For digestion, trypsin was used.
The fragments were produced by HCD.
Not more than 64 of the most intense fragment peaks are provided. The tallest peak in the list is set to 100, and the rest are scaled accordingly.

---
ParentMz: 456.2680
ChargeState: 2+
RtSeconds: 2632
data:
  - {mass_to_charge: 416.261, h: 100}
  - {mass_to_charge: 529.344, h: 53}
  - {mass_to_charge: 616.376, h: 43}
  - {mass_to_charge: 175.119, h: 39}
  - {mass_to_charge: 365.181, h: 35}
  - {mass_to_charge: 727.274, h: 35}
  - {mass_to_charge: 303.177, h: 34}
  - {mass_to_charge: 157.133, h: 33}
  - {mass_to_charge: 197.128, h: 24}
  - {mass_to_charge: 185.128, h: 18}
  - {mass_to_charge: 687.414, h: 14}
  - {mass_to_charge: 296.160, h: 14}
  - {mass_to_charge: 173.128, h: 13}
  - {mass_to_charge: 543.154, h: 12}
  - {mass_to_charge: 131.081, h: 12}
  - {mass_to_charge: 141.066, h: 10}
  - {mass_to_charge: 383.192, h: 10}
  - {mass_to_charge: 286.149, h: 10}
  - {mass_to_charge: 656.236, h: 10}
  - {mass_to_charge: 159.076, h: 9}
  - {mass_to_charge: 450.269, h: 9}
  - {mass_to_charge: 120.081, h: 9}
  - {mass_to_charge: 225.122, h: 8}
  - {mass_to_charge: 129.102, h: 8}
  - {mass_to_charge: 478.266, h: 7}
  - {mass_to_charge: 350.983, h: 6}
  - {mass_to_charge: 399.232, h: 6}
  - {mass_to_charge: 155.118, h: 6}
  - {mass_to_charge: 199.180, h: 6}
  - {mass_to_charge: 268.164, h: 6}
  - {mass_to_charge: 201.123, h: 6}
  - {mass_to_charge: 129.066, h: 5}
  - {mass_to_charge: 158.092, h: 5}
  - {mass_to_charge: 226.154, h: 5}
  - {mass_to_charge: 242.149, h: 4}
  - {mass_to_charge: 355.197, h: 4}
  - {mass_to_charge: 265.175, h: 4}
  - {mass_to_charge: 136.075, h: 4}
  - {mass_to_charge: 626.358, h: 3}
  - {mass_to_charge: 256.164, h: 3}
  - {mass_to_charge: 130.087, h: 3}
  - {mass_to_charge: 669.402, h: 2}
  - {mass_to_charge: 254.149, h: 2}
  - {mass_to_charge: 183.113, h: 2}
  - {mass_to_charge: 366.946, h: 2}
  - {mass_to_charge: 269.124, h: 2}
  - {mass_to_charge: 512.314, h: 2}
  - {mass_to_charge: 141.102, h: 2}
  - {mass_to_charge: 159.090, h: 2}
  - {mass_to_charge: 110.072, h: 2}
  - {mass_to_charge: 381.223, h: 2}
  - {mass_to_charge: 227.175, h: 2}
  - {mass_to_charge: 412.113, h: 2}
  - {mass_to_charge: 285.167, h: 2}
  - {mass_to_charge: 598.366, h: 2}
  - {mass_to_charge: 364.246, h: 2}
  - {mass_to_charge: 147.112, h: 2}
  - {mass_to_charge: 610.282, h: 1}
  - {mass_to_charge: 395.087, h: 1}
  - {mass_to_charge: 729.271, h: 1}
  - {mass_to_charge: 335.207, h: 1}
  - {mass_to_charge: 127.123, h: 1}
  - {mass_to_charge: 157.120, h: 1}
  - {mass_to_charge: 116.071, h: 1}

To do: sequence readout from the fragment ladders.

A neutral mass of 910.521 Da follows from the precursor at m/z 456.2680 with charge 2+.

y fragments, read from the C-terminus, starting with one water and one proton (19.018):
y1 175.119: +156.101 = R
y2 303.177: +128.058 = Q
y3 416.261: +113.084 = L/I
y4 529.344: +113.083 = L/I
y5 616.376: +87.032 = S
y6 687.414: +71.038 = A
From the last y ion to the intact peptide (MH+): 224.11 = an unassigned stretch

The b series is read from the N-terminus and starts from a proton (1.007):
b? 225.122: +224.115 = an unassigned stretch
b? 296.160: +71.038 = A
b? 383.192: +87.032 = S

Together the steps give (224.115 Da)ASLLQR, with each open stretch written as its mass. Each L may be isoleucine.

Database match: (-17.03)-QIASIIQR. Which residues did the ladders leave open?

(-17.03)-QI weighs 224.116, for the gap of 224.115.
The peptide's calculated mass is 910.524 Da.

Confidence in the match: 0.99
Annotation:
175.119: y1
303.177: y2
416.261: y3
529.344: y4
265.175: y4 2+
616.376: y5
687.414: y6
225.122: b2
296.160: b3
383.192: b4
158.092: y1-NH3
285.167: y2-H2O
286.149: y2-NH3
399.232: y3-NH3
512.314: y4-NH3
598.366: y5-H2O
669.402: y6-H2O
335.207: y6-H2O 2+
365.181: b4-H2O
478.266: b5-H2O
197.128: a2
268.164: a3
355.197: a4
131.081: int AS-CO
141.066: int AS-H2O
157.133: int IA-CO
159.076: int AS
173.128: int SI-CO
183.113: int SI-H2O
185.128: int IA
199.180: int II-CO
201.123: int SI
227.175: int II
242.149: int IQ